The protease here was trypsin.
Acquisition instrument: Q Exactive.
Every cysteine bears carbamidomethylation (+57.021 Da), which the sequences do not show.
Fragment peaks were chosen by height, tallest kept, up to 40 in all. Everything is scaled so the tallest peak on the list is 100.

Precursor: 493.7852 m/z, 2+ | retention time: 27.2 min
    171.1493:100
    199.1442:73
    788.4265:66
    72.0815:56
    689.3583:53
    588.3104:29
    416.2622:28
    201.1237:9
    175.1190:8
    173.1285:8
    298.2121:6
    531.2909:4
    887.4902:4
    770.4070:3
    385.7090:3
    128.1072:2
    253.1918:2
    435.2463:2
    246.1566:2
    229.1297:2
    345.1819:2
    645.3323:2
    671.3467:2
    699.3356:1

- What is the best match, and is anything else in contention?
    VVVTGDGIAR 99%

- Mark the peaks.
  175.1190 y1 | 246.1566 y2 | 416.2622 y4 | 531.2909 y5 | 588.3104 y6 | 689.3583 y7 | 345.1819 y7²⁺ | 788.4265 y8 | 887.4902 y9 | 199.1442 b2 | 298.2121 b3 | 229.1297 y2-NH3 | 671.3467 y7-H2O | 385.7090 y8-H2O²⁺ | 435.2463 y9-H2O²⁺ | 171.1493 a2 | 173.1285 int(VT-CO) | 201.1237 int(VT) | 72.0815 imm V